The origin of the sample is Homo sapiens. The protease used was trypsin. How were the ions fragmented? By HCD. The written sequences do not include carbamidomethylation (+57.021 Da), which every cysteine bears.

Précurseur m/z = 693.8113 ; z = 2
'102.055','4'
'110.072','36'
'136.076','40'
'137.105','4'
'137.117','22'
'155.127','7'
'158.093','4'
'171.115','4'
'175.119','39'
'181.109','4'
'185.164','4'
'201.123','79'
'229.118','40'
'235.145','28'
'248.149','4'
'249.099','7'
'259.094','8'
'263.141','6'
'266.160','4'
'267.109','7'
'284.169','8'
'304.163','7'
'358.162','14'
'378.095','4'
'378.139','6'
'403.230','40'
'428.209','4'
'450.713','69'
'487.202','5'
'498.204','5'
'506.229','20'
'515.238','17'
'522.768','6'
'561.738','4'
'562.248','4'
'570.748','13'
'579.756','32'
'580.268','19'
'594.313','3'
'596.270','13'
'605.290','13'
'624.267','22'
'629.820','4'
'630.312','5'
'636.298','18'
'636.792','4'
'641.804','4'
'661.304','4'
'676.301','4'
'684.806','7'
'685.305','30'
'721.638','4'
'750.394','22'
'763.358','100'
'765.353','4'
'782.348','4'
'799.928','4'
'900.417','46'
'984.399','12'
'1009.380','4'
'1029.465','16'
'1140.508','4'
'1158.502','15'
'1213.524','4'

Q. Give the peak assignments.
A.
- y1+, 175.119
- y2+, 304.163
- y3+, 403.230
- y5+, 605.290
- y7+, 763.358
- y8+, 900.417
- y8++, 450.713
- y9+, 1029.465
- y9++, 515.238
- y10+, 1158.502
- y10++, 579.756
- y11++, 636.298
- b2+, 229.118
- b3+, 358.162
- b4+, 487.202
- b5+, 624.267
- b9+, 984.399
- y1-NH3+, 158.093
- y9-H2O++, 506.229
- y10-H2O++, 570.748
- a2+, 201.123
- a5+, 596.270
- precursor-H2O++, 684.806
- precursor-NH3++, 685.305
- internal-EH-H2O, 249.099
- internal-EE, 259.094
- internal-EH, 267.109
- imm E, 102.055
- imm H, 110.072

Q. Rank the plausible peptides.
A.
1. N(deam)IEEHASSDVER (prob. 99%)

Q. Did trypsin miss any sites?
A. Missed sites: 0.

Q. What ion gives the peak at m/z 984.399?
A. m/z 984.399: b9+, the first 9 residues (NIEEHASSD), charge 1+.